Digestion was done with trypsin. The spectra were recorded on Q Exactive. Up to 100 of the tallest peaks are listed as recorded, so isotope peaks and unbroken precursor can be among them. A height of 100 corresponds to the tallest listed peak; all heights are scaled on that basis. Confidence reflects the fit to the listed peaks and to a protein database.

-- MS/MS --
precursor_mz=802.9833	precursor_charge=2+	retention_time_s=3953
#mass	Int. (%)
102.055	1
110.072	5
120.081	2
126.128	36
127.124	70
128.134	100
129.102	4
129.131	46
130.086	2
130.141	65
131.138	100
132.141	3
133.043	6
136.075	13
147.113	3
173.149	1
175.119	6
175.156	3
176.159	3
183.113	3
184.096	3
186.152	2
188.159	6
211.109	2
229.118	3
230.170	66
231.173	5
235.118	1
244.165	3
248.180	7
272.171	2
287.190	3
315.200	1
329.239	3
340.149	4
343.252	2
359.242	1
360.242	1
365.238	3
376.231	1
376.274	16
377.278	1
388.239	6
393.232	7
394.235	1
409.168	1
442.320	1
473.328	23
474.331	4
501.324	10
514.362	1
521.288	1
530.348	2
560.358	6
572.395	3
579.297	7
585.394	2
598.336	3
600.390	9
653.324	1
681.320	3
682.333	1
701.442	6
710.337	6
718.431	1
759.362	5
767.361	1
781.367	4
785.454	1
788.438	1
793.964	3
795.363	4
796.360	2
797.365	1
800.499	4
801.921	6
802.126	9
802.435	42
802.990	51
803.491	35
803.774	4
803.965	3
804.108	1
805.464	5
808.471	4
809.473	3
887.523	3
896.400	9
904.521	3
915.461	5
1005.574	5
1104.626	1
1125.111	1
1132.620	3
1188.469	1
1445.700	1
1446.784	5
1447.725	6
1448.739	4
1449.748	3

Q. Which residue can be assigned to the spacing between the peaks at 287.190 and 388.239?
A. It works out to 101.049, which fits threonine (T) (residue mass 101.048).

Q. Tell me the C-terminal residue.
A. Residue: lysine (K).

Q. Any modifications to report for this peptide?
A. Yes - a TMT 6/10/11-plex tag on the N-terminus and a TMT 6/10/11-plex tag on K12.

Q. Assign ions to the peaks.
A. reporter ion at 126.128, reporter ion at 127.124, reporter ion at 128.134, reporter ion at 129.131, reporter ion at 130.141, reporter ion at 131.138, reporter ion M+1 at 132.141, tag ion at 230.170, tag ion M+1 at 231.173, b1 at 287.190, y1-NH3 at 359.242, a2 at 360.242, y1 at 376.274, y1 M+1 at 377.278, b2 at 388.239, y2 at 473.328, y2 M+1 at 474.331, b3 at 501.324, y3 at 560.358, a4 at 572.395, b4 at 600.390, b5 at 701.442, y5 at 718.431, y6-NH3 at 788.438, prec-H2O^2 at 793.964, b6 at 800.499, y6 at 805.464, b7 at 887.523, y7 at 904.521, y8 at 1005.574, y9 at 1104.626, b10 at 1132.620

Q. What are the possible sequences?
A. [TMT6plex]-GTLVTVSSASPK[TMT6plex]
Estimated confidence: 0.99
Competing matches: none

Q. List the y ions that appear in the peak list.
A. y1, y2, y3, y5, y6, y7, y8 and y9.

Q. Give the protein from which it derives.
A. IgH variable region (A0A291NGV8), residues 132 to 143.

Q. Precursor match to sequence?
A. The calculated m/z comes out at 802.9848, for an error of -1.9 ppm.